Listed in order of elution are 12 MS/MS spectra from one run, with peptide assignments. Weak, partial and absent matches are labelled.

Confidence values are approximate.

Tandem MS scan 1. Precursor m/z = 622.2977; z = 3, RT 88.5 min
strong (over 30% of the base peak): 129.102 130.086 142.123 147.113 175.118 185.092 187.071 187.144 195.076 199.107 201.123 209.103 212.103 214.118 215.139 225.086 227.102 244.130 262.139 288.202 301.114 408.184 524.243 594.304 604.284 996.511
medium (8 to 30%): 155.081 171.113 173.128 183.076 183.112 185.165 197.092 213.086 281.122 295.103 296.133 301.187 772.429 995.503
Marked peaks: y1 +R = 175.118, y2 +I = 288.202, y6 = 772.429, b2 +AD = 187.071, b3 +N = 301.114
Match: ADNVLSGSM(ox)AEQVEQIR with an M+2 precursor
Assignment confidence: doubtful
Not ruled out: ADNVLSGSM(ox)AEQVEQ(deam)IR with an M+1 precursor [doubtful]; ADN(deam)VLSGSM(ox)AEQVEQIR with an M+1 precursor [doubtful]; ADNVLSGSM(ox)AEQ(deam)VEQIR with an M+1 precursor [doubtful]
Neutral mass: 1863.871 Da (M+2 peak)

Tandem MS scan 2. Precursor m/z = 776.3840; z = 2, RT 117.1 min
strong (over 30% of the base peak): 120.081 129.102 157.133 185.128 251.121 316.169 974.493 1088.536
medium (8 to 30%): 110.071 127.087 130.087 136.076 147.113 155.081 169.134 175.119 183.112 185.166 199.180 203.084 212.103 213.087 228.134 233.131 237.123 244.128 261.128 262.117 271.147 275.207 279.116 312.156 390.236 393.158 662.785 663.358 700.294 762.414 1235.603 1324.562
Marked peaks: y1 +K = 147.113, y2 +K = 275.207, y3 +D = 390.236, y6 +VSW = 762.414, y8 +PD = 974.493, y9 +N = 1088.536, y10 +F = 1235.603, b2 +LA = 185.128, b3 +M = 316.169, y1-H2O = 129.102, y1-NH3 = 130.087, a2 = 157.133, internal AM = 203.084, internal NP = 212.103, internal PD = 213.087, internal DK = 244.128, internal MF-CO = 251.121, internal FN = 262.117, internal MF = 279.116, internal PDV = 312.156, internal MFN = 393.158, internal PDVSWD = 700.294, immonium F = 120.081
Match: LAMFNPDVSWDKK with an M+1 precursor
Assignment confidence: confident
Modifications: none | Neutral mass: 1550.753 Da (M+1 peak) | Stretches of unproven order: L1-A2, P6-D7, V8-W10

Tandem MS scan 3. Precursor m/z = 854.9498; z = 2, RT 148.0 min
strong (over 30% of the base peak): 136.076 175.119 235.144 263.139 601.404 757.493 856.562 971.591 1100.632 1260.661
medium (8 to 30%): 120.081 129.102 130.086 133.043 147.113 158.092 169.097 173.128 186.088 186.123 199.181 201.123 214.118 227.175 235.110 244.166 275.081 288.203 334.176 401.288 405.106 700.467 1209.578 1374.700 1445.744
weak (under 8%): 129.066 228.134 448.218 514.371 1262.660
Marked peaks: y1 +R = 175.119, y2 +I = 288.203, y3 +L = 401.288, y4 +I = 514.371, y5 +S = 601.404, y6 +V = 700.467, y7 +G = 757.493, y8 +V = 856.562, y9 +D = 971.591, y10 +E = 1100.632, y11 +C(cam) = 1260.661, y12 +N = 1374.700, y13 +A = 1445.744, b2 +VY = 263.139, b3 +A = 334.176, b4 +N = 448.218, y1-NH3 = 158.092, a2 = 235.144, internal SI-CO = 173.128, internal AN = 186.088, internal IL-CO = 199.181, internal SI = 201.123, internal IL = 227.175, internal YA = 235.110, internal NC(cam) = 275.081, internal C(cam)ED = 405.106, immonium C(cam) = 133.043, immonium Y = 136.076
Match: VYANC(cam)EDVGVSILIR with an M+1 precursor
Assignment confidence: fairly confident
Modifications: carbamidomethylation on C5 | Neutral mass: 1707.885 Da (M+1 peak) | Stretches of unproven order: V1-Y2

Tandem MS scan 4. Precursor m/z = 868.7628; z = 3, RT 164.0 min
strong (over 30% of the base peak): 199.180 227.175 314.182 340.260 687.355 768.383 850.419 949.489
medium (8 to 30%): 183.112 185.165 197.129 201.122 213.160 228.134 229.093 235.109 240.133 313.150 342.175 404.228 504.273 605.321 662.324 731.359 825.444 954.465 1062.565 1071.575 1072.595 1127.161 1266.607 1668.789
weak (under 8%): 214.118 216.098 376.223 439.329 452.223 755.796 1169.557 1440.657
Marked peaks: y4 = 504.273, y5 +T = 605.321, y6 +Y = 768.383, y7 +W = 954.465, y9 +SQ = 1169.557, y10 +P = 1266.607, y12 +SS = 1440.657, b4 = 229.093, b5 +L = 342.175, b7-H2O = 452.223, a5 = 314.182
Match: GGGGLGASLAGHGGLSSPSQWYTSIER with an M+2 precursor
Assignment confidence: fairly confident
Modifications: none | Neutral mass: 2603.267 Da (M+2 peak) | Stretches of unproven order: G6-L15, S19-Q20, S24-R27

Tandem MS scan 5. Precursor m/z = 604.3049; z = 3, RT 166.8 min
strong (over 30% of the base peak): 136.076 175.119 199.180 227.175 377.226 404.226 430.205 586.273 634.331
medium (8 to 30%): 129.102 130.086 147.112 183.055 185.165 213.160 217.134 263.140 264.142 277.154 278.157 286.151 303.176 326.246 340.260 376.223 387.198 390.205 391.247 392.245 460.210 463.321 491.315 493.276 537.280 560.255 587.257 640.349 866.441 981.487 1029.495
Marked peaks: y1 +R = 175.119, y4 +GTG = 390.205, y5 +F = 537.280, y6 +P = 634.331, b2 +II = 227.175, b4 +HE = 493.276, b5 +F = 640.349, b7 +PE = 866.441, b8 +Y = 1029.495, a2 = 199.180, immonium Y = 136.076
Match: IIHEFPEYFPFGTGR with an M+1 precursor
Assignment confidence: confident
Modifications: none | Neutral mass: 1809.893 Da (M+1 peak) | Stretches of unproven order: H3-E4, P6-E7, G12-G14

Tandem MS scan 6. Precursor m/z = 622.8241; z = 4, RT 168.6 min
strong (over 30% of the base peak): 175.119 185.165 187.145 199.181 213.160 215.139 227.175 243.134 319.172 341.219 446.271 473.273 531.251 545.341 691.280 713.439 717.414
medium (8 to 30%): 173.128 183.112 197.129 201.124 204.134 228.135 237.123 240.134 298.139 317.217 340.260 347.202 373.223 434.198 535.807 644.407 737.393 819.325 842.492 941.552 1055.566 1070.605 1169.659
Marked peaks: y1 +R = 175.119, y3 +SG = 319.172, y4 +D = 434.198, y5 +P = 531.251, y6 +C(cam) = 691.280, b6 = 713.439, b7 +E = 842.492, b8 +V = 941.552, b9 +E = 1070.605, b9^2 = 535.807, b10 +V = 1169.659
Match: LHHVLLEVEVLEGSLQC(cam)PDSGR with an M+1 precursor
Assignment confidence: fairly confident
Modifications: carbamidomethylation on C17 | Neutral mass: 2487.267 Da (M+1 peak) | Stretches of unproven order: L1-L6, L11-Q16, S20-G21

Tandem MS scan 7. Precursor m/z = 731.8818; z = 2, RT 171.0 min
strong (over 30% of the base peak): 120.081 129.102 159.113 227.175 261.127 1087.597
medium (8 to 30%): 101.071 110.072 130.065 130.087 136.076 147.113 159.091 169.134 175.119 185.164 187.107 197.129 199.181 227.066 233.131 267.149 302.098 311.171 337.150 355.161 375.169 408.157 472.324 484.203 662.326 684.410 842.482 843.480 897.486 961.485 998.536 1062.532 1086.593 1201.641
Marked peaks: y1 +R = 175.119, y4 +LLA = 472.324, y6 +PD = 684.410, y10 = 1086.593, b2 +M(ox)L = 261.127, b3 +N = 375.169, b2-CH4SO = 197.129, b3-CH4SO = 311.171, a2 = 233.131, immonium F = 120.081, y10 isotope = 1087.597
Match: M(ox)LNPFSAPDLLAR with an M+2 precursor
Assignment confidence: confident
Modifications: oxidation on M1 | Neutral mass: 1461.749 Da (M+2 peak) | Stretches of unproven order: M1-L2, P4-A7, P8-D9, L10-A12

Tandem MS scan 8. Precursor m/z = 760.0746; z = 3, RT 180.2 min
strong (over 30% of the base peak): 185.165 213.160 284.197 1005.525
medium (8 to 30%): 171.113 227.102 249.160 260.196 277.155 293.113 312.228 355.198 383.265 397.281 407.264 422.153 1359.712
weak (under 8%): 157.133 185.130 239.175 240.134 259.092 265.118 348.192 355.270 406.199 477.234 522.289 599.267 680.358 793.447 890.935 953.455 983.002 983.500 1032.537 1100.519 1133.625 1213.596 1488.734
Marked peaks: y2 +LK = 260.196, y3 +F = 407.264, y4 +D = 522.289, y7 +SAL = 793.447, y9 +PD = 1005.525, y10 +K = 1133.625, y12 +PE = 1359.712, y12^2 = 680.358, y15^2 +YEE = 890.935, y17^2 +AL = 983.002, y18^2 +V = 1032.537, b2 +VL = 213.160, b3 +V = 312.228, b4 +A = 383.265, a2 = 185.165, a4 = 355.270, internal AL-CO = 157.133, internal VA = 171.113, internal AL = 185.130, internal EP = 227.102, internal LY-CO = 249.160, internal EE = 259.092, internal YE-CO = 265.118, internal LY = 277.155, internal LVA = 284.197, internal YE = 293.113, internal ALY = 348.192, internal PEK = 355.198, internal LVAL = 397.281, internal LYE = 406.199, internal YEE = 422.153, internal ALYE = 477.234, internal PDSALD = 599.267, y17^2 isotope = 983.500
Match: VLVALYEEPEKPDSALDFLK with an M+2 precursor
Assignment confidence: confident
Modifications: none | Neutral mass: 2277.202 Da (M+2 peak) | Stretches of unproven order: V1-L2, Y6-E8, P9-E10, P12-D13, S14-L16, L19-K20

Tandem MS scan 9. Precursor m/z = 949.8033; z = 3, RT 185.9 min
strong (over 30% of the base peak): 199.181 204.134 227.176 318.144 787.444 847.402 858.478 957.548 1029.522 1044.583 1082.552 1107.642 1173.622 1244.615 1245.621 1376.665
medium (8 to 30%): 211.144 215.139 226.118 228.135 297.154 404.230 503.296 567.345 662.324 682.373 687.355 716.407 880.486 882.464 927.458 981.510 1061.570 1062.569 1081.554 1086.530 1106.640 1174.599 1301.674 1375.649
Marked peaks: y4 = 404.230, y5 +V = 503.296, y7 +NV = 716.407, y8 +A = 787.444, y9 +A = 858.478, y10 +V = 957.548, y11 +S = 1044.583, y12 +E = 1173.622, y13 +Q = 1301.674, b6 = 567.345, b7 +D = 682.373, b9 +EA = 882.464, b10 +F = 1029.522, b11 +G = 1086.530
Match: SPLGLVDEAFGPQSM(ox)QESVAANVVSAAR with an M+1 precursor
Assignment confidence: fairly confident
Modifications: oxidation on M15 | Neutral mass: 2846.388 Da (M+1 peak) | Stretches of unproven order: S1-V6, E8-A9, P12-M15, N22-V23, S25-R28

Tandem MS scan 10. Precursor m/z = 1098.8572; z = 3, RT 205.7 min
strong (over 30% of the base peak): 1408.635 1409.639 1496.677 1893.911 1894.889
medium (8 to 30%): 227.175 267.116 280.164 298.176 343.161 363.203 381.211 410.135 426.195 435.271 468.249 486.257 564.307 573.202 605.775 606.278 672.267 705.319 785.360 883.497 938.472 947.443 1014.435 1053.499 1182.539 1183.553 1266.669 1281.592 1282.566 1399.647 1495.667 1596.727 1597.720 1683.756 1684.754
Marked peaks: y3 +FLR = 435.271, y4 +E = 564.307, y7 +STW = 938.472, y8 +D = 1053.499, y9 +E = 1182.539, y11 +PE = 1408.635, y12 +S = 1495.667, y13 +T = 1596.727, y14 +S = 1683.756, y16 +PI = 1893.911, y16^2 = 947.443, b3 +M(ox)FD = 410.135, b4 +Y = 573.202, b5 +V = 672.267, b6 +I = 785.360, b8 +ND = 1014.435, b11-H2O = 1281.592, b11-NH3 = 1282.566, a2 = 267.116, internal PIS-H2O = 280.164, internal PIS = 298.176, internal IND = 343.161, internal PISTS = 486.257, y9 isotope = 1183.553, y11 isotope = 1409.639, y12 isotope = 1496.677, y13 isotope = 1597.720, y14 isotope = 1684.754
Match: M(ox)FDYVINDLTAVPISTSPEEDSTWEFLR with an M+3 precursor
Assignment confidence: fairly confident
Modifications: oxidation on M1 | Neutral mass: 3293.550 Da (M+3 peak) | Stretches of unproven order: M1-D3, N7-D8, L9-V12, P13-I14, P18-E19, S22-W24, F26-R28

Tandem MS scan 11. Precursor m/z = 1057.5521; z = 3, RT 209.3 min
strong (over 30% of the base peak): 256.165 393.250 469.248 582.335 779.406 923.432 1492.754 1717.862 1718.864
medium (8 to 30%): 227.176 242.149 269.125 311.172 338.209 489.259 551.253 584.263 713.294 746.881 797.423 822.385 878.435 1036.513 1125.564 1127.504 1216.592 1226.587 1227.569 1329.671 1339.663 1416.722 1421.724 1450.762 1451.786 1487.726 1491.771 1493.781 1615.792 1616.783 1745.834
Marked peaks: y3 +QWR = 489.259, y6 +AFD = 822.385, y7 +T = 923.432, y8 +L = 1036.513, y13 = 1491.771, y15 +PE = 1717.862, b3 +AAL = 256.165, b15 = 1450.762, internal LAG = 242.149, y15 isotope = 1718.864
Match: AALAGGTTMIIDHVVPEPGTSLLTAFDQWR with an M+3 precursor
Assignment confidence: tentative
Neutral mass: 3169.634 Da (M+3 peak)

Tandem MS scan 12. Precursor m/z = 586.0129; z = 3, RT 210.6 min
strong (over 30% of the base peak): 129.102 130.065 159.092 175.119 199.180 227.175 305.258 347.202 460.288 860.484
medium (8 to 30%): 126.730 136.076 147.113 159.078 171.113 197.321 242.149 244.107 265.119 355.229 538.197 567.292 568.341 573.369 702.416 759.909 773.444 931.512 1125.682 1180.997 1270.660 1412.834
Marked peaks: y1 +R = 175.119, y3 +TA = 347.202, y4 +L = 460.288, y5 +L = 573.369, y6 +E = 702.416, y7 +A = 773.444, y8 +S = 860.484, y9 +A = 931.512, b2 +IL = 227.175, y12-NH3 = 1270.660, a2 = 199.180, internal AS = 159.078, internal VA = 171.113, internal VAA = 242.149, internal GW = 244.107, immonium W = 159.092
Match: ILVAALGWASAELLTAR with an M+1 precursor
Assignment confidence: confident
Modifications: none | Neutral mass: 1755.017 Da (M+1 peak) | Stretches of unproven order: V3-W8, T15-A16

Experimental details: The sample was sourced from Taeniopygia guttata. Gonads dounced in RIPA buffer, 150 µg protein run on NuPAGE gel, 4 molecular-weight fractions per sample, in-gel trypsin digestion, StageTip desalting; EASY-nLC 1200 C18 215-min gradient, Q Exactive HF Top20 DDA, MaxQuant LFQ. Recorded for this sample: run type: fraction series; extract: RIPA buffer protein extract, SDS-PAGE in-gel tryptic digest. Proteolysis was carried out with trypsin. Fragmentation: HCD.